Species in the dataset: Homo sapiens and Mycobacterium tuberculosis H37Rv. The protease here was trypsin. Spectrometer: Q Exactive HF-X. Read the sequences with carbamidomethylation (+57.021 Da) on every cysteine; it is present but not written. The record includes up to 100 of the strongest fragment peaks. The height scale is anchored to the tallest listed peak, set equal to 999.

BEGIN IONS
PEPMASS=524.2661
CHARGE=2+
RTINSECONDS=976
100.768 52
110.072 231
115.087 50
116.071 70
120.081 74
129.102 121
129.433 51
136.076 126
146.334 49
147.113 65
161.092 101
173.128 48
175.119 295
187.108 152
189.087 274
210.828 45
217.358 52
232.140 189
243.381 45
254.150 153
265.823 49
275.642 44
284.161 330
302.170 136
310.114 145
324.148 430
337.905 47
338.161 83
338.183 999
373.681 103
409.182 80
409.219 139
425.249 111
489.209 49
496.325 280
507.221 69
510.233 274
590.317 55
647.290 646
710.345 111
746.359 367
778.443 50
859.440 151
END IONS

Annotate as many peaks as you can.
175.119: y1 +R
338.183: y2 +Y
510.233: y4 +GD
647.290: y5 +H
324.148: y5^2+
746.359: y6 +V
373.681: y6^2+
859.440: y7 +I
189.087: b2 +TS
302.170: b3 +I
710.345: b7
284.161: b3-H2O
161.092: a2
310.114: internal HGD
409.182: internal VHGD
110.072: imm. H
136.076: imm. Y

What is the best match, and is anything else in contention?
TSIVHGDYR [0.99]